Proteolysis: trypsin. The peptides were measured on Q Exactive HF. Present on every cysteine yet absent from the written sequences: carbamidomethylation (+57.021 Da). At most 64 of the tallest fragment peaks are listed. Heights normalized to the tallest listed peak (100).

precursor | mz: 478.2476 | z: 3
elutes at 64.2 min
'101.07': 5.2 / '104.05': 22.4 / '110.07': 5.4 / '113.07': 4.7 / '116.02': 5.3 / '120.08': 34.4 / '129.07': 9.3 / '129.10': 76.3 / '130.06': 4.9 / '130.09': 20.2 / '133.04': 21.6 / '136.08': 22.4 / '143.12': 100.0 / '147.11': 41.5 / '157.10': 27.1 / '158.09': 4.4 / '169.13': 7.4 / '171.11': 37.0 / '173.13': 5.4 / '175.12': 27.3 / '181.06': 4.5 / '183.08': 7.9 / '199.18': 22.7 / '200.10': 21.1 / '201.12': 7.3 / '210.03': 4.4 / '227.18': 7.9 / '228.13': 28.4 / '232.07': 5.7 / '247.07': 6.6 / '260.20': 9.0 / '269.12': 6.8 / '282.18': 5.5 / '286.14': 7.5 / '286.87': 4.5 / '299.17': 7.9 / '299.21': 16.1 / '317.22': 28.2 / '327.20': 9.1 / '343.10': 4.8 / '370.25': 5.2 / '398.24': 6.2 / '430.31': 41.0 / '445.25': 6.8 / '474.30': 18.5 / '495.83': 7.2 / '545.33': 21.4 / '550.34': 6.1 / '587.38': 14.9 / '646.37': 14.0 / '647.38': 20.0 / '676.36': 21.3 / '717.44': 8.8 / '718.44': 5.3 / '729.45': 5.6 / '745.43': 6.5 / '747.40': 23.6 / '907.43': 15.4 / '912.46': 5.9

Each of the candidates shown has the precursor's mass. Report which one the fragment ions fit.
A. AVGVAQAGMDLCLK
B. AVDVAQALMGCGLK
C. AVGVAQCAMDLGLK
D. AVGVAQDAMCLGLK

Answer: C, AVGVAQCAMDLGLK. Counting the matched b and y ions gives 7 for A, 5 for B, 12 for C and 9 for D.

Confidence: 0.99
Peak labels:
* 143.12 = a2
* 129.10 = y1-H2O
* 147.11 = y1
* 430.31 = y4
* 171.11 = b2
* 228.13 = b3
* 317.22 = y3
* 157.10 = internal-VG
* 747.40 = y7
* 104.05 = immonium M
* 133.04 = immonium C(cam)
* 545.33 = y5
* 676.36 = y6
* 200.10 = internal-AQ
* 130.09 = y1-NH3
* 299.21 = y3-H2O
* 907.43 = y8
* 327.20 = b4
* 260.20 = y2
* 299.17 = internal-VAQ
* 286.14 = internal-DLG
* 247.07 = internal-MD
* 398.24 = b5
* 232.07 = internal-CA
* 370.25 = a5
* 101.07 = immonium Q